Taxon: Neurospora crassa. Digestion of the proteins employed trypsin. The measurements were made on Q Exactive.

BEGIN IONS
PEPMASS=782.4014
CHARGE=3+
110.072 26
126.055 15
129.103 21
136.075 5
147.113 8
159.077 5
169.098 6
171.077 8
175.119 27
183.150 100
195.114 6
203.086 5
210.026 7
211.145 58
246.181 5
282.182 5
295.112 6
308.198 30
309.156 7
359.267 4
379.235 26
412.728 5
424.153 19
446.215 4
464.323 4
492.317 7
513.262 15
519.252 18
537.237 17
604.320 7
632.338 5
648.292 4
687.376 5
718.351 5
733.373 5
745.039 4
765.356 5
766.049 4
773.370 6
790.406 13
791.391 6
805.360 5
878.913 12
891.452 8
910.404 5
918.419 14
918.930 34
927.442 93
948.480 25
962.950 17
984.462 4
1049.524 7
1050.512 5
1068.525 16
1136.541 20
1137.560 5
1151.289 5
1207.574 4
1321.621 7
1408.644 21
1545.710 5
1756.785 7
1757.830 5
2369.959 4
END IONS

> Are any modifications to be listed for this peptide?
No, there is none to report.

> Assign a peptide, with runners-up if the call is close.
LPPIAPPNHSNASTGTGTLSAGER
Chance of being right: 0.99
Lower-ranked matches: nothing close

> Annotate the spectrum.
a2+ (183.150), y19++ (927.442), b2+ (211.145), y19-NH3++ (918.930), b3+ (308.198), y1+ (175.119), immonium H (110.072), int PPIA (379.235), y10+ (948.480), y15+ (1408.644), y12+ (1136.541), y5+ (519.252), y20++ (962.950), y19-H2O++ (918.419), y8+ (790.406), y18++ (878.913), y9+ (891.452), y14+ (1321.621), b5+ (492.317), y11+ (1049.524), int PPN (309.156), int AP (169.098), int PP (195.114), y16++ (773.370), y6+ (632.338), y7+ (733.373), int AS (159.077), int PIA (282.182), y16+ (1545.710), a5+ (464.323), int PPNH (446.215), y13+ (1207.574)

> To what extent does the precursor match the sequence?
Using the theoretical m/z of 782.3997, one obtains an error of +2.2 ppm.